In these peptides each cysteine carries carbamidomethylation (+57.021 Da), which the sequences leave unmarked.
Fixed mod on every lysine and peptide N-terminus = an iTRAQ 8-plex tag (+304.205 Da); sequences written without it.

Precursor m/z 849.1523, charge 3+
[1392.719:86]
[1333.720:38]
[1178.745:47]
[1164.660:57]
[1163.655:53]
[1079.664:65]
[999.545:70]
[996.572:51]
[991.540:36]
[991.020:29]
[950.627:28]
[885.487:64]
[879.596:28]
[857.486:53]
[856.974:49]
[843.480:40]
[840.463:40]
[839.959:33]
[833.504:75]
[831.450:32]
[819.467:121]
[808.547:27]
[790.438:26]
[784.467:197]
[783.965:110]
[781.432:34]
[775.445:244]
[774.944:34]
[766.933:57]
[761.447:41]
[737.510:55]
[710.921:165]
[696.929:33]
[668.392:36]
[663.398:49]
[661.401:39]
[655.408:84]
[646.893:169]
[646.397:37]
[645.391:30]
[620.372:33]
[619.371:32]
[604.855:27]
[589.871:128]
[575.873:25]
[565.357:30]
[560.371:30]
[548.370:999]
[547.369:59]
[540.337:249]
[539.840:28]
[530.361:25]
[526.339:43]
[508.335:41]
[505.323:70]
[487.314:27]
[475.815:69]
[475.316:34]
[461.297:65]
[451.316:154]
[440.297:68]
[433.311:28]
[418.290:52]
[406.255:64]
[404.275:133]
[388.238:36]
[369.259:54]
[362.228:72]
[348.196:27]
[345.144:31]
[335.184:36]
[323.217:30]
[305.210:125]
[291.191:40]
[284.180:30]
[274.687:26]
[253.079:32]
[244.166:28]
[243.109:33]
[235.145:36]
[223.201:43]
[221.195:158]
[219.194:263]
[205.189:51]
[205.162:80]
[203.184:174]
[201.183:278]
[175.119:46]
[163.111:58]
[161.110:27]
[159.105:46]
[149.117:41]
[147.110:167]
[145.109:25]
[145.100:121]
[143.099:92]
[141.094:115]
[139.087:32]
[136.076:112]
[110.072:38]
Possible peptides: {"KAAAEVNQEYGLDPK": 0.99}
Chemical formula: C92[13C]21H185N28[15N]3O34
Calculated monoisotopic mass: 2544.4316 Da
Bonds covered: 14 of 14
Organism: Penaeus vannamei
Order not fixed by the main ion series: none
Fragment matches: 136.08 is Imm-Y, 243.11 is int NQ, 274.69 is y2^2+, 305.21 is tag ion, 369.26 is b1^2+, 433.31 is y1-H2O, 440.30 is b3^2+, 451.32 is y1, 475.82 is b4^2+, 530.36 is y2-H2O, 540.34 is b5^2+, 548.37 is y2, 589.87 is b6^2+, 645.39 is y3-H2O, 646.89 is b7^2+, 663.40 is y3, 710.92 is b8^2+, 737.51 is b1, 766.93 is b9-NH3^2+, 775.45 is b9^2+, 808.55 is b2, 833.50 is y5, 843.48 is prec-NH3^3+, 856.97 is b10^2+, 879.60 is b3, 885.49 is b11^2+, 950.63 is b4, 991.02 is b13-NH3^2+, 996.57 is y6, 999.55 is b13^2+, 1079.66 is b5, 1178.75 is b6

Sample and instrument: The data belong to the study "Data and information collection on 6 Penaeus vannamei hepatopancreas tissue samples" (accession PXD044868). Taxon: Penaeus vannamei. Conditions of this sample: material: hepatopancreas; treatment: white spot syndrome virus infection; time: 12 h post infection. For digestion, trypsin was used. Measurements were performed with Q Exactive HF as the instrument.